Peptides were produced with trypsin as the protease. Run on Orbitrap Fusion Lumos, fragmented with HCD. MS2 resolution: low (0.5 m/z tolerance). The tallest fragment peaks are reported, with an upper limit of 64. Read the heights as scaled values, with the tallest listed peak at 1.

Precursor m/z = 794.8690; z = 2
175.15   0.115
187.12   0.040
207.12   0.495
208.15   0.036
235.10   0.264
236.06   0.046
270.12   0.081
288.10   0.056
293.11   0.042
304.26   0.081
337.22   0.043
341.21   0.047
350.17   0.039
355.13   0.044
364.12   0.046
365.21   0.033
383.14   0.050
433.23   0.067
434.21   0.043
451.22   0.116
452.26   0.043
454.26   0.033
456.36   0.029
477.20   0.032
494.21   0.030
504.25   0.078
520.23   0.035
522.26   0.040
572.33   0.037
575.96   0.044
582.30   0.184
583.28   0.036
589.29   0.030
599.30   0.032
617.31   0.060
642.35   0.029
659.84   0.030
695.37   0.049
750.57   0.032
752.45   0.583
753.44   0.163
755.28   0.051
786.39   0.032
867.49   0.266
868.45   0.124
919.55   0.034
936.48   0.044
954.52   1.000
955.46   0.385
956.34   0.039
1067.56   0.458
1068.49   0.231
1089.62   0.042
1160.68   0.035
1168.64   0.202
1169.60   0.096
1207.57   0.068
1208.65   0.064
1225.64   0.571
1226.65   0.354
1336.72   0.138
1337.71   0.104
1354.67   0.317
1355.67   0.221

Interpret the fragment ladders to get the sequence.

Given a precursor m/z of 794.8690 and a charge of 2+, the neutral mass equals 1587.723 Da.

For the y series, read from the C-terminus and start from water plus a proton (19.018):
y1 175.15: +156.13 = R
y2 304.26: +129.11 = E
y3 451.22: +146.96 = F
y4 582.30: +131.08 = M
y5 695.37: +113.07 = L/I
y6 752.45: +57.08 = G
y7 867.49: +115.04 = D
y8 954.52: +87.03 = S
y9 1067.56: +113.04 = L/I
y10 1168.64: +101.08 = T
y11 1225.64: +57.00 = G
y12 1354.67: +129.03 = E
Interval from the last y ion to the full peptide (MH+): 234.06 = an open gap

In the b series, reading runs from the N-terminus and begins at a proton (1.007):
b(n) 235.10: +234.09 = an open gap
b(n) 364.12: +129.02 = E
b(n) 522.26: +158.14 = possibly A + S, or G + T

These singly charged ions give only part of the sequence: <gap 234.09>EGTLSDGLMFER. I and L are not distinguished.

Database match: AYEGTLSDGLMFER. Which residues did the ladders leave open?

- AY: calculated 234.100, observed 234.09
Peptide mass: 1587.724 Da (calculated).

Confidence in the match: confident
Peak annotations:
- y8, 954.52
- y6, 752.45
- y11, 1225.64
- a2, 207.12
- y9, 1067.56
- y8 13C, 955.46
- y11 13C, 1226.65
- y12, 1354.67
- y7, 867.49
- b2, 235.10
- y9 13C, 1068.49
- y12 13C, 1355.67
- y10, 1168.64
- y4, 582.30
- y6 13C, 753.44
- y12-H2O, 1336.72
- y7 13C, 868.45
- y3, 451.22
- y1, 175.15
- y12-H2O 13C, 1337.71
- y10 13C, 1169.60
- y2, 304.26
- b5-H2O, 504.25
- y11-H2O, 1207.57
- y3-H2O, 433.23
- b6-H2O, 617.31
- y5, 695.37
- b3, 364.12
- y8-H2O, 936.48
- y3 13C, 452.26
- b5, 522.26
- y4 13C, 583.28
- a5, 494.21